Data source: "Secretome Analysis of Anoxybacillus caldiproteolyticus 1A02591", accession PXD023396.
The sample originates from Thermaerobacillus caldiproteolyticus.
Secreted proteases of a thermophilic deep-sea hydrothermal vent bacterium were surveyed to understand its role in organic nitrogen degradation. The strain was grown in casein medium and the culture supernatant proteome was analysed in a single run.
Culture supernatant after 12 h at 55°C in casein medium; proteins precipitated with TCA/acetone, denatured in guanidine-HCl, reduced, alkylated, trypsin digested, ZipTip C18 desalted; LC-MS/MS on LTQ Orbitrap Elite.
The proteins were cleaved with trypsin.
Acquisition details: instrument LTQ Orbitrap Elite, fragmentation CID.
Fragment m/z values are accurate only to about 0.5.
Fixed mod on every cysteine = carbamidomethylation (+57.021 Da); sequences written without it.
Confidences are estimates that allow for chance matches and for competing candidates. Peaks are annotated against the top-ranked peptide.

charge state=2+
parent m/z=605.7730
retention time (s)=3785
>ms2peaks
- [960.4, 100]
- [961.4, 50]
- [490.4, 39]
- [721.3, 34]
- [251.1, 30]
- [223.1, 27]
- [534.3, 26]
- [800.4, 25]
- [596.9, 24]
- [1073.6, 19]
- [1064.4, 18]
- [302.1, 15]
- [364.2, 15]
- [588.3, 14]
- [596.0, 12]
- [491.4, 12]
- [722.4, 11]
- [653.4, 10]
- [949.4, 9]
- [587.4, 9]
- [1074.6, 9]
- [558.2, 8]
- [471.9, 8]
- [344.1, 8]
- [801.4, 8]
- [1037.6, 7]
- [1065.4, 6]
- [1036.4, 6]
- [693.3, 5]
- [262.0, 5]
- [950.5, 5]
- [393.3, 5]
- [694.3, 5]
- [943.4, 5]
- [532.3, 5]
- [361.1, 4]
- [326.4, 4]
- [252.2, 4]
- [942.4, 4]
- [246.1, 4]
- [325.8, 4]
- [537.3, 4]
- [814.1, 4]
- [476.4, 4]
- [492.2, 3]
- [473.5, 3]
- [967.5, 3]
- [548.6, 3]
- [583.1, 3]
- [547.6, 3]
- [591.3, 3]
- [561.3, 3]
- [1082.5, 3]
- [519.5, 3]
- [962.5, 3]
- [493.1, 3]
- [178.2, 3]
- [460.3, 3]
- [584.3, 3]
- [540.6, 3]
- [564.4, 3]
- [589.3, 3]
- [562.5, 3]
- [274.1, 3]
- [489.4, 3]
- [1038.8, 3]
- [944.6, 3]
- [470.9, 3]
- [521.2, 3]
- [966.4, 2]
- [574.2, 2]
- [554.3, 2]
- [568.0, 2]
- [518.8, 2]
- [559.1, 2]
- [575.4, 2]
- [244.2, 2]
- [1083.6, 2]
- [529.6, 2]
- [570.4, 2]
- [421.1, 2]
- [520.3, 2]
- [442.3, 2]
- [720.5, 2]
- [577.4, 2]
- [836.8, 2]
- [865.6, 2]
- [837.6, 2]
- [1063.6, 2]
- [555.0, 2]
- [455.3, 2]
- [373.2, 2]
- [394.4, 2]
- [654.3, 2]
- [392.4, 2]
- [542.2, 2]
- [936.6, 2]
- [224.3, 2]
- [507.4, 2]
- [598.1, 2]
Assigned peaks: y(2) at 262.0 | y(4) at 490.4 | y(5) at 653.4 | y(6) at 800.4 | y(7) at 960.4 | y(8) at 1073.6 | b(2) at 251.1 | b(4) at 558.2 | b(5) at 721.3 | b(7) at 949.4 | b(8) at 1064.4 | y(7)-H2O at 942.4 | y(7)-H2O++ at 471.9 | a(2) at 223.1 | parent-H2O++ at 596.9 | y(4) M+1 at 491.4 | b(4) M+1 at 559.1 | y(5) M+1 at 654.3 | b(5) M+1 at 722.4 | y(6) M+1 at 801.4 | b(7) M+1 at 950.5 | y(7) M+1 at 961.4 | b(8) M+1 at 1065.4 | y(8) M+1 at 1074.6
Top hit: HICFYPMDK (prob. 99%)
Mods: only the fixed ones
Calculated mass: 1209.5311 Da
Bond coverage: 7 of 8
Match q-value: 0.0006
Protein's organism: Thermaerobacillus caldiproteolyticus
Observed mass: 1209.531 Da
Residues the ladder does not order: P6-M7